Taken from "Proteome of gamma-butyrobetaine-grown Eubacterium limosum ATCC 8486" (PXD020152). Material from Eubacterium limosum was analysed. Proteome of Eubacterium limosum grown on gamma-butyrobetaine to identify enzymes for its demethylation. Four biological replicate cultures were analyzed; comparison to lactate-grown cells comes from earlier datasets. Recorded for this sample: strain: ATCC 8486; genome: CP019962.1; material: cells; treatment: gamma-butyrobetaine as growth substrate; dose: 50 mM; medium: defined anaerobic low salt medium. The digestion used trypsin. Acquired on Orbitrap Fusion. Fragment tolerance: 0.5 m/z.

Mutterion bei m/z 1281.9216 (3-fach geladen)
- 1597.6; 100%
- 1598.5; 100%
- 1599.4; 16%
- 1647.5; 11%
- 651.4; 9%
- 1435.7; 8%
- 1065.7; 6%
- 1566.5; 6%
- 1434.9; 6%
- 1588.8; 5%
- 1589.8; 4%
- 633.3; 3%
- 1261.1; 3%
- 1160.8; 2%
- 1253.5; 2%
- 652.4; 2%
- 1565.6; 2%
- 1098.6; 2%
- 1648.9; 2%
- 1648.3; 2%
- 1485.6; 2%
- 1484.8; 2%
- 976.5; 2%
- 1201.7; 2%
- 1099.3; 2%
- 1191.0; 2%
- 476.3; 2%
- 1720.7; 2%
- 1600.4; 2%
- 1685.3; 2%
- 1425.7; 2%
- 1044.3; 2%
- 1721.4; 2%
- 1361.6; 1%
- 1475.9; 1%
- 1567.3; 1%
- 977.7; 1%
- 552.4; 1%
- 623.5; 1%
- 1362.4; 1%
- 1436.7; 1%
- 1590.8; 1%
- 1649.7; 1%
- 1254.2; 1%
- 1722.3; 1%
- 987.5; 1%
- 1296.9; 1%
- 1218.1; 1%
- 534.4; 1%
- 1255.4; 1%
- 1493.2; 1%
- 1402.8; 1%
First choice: SGEMFVPEVM(+15.99)ESADTMNEGMQVVKPLITDADMPTK 0.35; alternatively SGEMFVPEVMESADTM(+15.99)NEGMQVVKPLITDADMPTK 0.30; alternatively SGEMFVPEVMESADTMNEGM(+15.99)QVVKPLITDADMPTK 0.15
Positional isomers that this scan does not fully resolve.
Annotated peaks for the leading candidate: 1201.7: y11 | 1253.5: y23(2+) | 1434.9: y26(2+) | 1597.6: y29(2+) | 1098.6: y30(3+) | 651.4: b6 | 976.5: b9 | 633.3: b6-H2O | 652.4: b6+i